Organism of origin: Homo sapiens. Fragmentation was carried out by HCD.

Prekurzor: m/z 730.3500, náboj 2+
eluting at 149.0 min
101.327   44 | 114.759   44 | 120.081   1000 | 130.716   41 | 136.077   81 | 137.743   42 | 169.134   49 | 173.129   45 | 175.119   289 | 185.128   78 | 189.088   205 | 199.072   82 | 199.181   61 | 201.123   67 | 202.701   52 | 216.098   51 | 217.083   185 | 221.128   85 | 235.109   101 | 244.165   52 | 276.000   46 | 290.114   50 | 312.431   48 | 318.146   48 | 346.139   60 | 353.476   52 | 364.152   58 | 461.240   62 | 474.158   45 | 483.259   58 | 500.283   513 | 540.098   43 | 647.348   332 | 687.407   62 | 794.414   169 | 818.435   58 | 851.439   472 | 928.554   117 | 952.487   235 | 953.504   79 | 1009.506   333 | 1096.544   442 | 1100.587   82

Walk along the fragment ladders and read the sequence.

The precursor ion (m/z 730.3500, charge 2+) has a neutral mass of 1458.685 Da.

Reading from the C-terminal end, the y series starts at water plus a proton (19.018):
y1 175.119: +156.101 = R
y? 500.283: +325.164 = an unresolved gap
y? 647.348: +147.065 = F
y? 794.414: +147.066 = F
y? 851.439: +57.025 = G
y? 952.487: +101.048 = T
y? 1009.506: +57.019 = G
y? 1096.544: +87.038 = S
Remainder from the last y ion to MH+: 363.15 = an unresolved gap

Reading from the N-terminal end, the b series starts at a proton (1.007):
b2 217.083: +216.076 = a gap (could be D + T, or E + S, in either order)
b3 364.152: +147.069 = F

So far the sequence reads [216.076 Da]FSGTGFF[325.164 Da]R, with masses in place of the unread parts.

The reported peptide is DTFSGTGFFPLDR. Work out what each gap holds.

- DT: calculated 216.075, observed 216.076
- PLD: calculated 325.164, observed 325.164
The peptide's calculated mass is 1458.678 Da.

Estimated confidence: 99%
Labelled peaks: 120.081 (imm F), 500.283 (y4), 851.439 (y7), 1096.544 (y10), 1009.506 (y9), 647.348 (y5), 175.119 (y1), 952.487 (y8), 189.088 (a2), 217.083 (b2), 794.414 (y6), 235.109 (int(FS)), 199.072 (b2-H2O), 346.139 (b3-H2O), 483.259 (y4-NH3), 364.152 (b3), 216.098 (int(GTG))